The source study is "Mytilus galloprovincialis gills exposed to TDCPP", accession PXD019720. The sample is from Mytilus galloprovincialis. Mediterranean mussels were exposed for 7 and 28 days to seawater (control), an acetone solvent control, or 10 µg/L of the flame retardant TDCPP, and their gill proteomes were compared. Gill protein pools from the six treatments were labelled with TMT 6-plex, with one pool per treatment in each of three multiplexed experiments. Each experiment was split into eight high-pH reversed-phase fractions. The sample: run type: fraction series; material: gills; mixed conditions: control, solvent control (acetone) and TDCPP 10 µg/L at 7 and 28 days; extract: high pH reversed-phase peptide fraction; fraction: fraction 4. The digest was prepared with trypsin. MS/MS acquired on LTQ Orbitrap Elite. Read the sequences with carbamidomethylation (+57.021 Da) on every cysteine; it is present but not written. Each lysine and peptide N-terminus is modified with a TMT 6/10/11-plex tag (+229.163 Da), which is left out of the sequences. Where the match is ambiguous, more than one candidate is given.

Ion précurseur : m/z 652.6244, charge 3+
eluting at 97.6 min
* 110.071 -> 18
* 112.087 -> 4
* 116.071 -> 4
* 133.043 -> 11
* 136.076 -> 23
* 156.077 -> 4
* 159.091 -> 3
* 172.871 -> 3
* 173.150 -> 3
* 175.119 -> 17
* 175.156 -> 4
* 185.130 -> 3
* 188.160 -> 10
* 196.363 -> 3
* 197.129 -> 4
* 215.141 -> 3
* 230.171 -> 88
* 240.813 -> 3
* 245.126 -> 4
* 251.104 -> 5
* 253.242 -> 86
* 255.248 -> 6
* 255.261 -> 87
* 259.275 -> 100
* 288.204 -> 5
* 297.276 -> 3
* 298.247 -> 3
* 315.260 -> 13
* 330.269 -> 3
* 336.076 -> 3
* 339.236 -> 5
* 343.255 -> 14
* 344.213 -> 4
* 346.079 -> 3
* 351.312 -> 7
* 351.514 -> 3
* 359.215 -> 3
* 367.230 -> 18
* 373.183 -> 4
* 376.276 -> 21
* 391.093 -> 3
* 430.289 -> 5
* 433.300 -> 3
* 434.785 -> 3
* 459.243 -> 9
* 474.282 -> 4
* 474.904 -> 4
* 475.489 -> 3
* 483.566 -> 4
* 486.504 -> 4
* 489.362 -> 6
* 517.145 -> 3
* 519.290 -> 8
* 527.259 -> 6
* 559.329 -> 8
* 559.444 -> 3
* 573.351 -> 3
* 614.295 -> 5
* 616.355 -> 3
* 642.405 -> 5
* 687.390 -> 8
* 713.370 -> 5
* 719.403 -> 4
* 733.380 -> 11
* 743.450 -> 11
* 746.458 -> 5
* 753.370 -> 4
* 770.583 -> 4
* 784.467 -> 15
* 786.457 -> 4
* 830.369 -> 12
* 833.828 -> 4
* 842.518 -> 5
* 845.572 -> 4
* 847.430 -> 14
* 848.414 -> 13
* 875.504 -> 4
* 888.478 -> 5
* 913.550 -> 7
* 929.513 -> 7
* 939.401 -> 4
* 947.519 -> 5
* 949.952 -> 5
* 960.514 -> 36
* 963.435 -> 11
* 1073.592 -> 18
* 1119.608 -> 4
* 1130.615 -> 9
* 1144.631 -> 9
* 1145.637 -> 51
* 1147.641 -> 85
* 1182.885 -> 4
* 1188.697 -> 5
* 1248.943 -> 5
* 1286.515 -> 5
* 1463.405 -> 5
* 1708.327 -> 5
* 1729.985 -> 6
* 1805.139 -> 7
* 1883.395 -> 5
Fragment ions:
y1 +R	175.119
y2 +I	288.204
y3 +W	474.282
y4 +V	573.351
y5 +C	733.380
y6 +D	848.414
y7 +D	963.435
b1 +H	367.230
b2 +C	527.259
b3 +S	614.295
b5 +TD	830.369
a1	339.236
H immonium	110.071
R-NH3 immonium	112.087
C(cam) immonium	133.043
Y immonium	136.076
W immonium	159.091
cleaved tag	230.171
Sequence: HCSTDYDDCVWIR (90%)
PTMs: only the fixed ones; Molecular formula: C80[13C]4H123N22[15N]O27S2; Bond coverage: 11 of 12; From protein: Fibronectin type-III domain-containing protein (MGAL_10B021011, A0A8B6GZ64); Residues: 34-46; Measured neutral mass: 1954.851 Da; Stretches of unproven order: T4-D5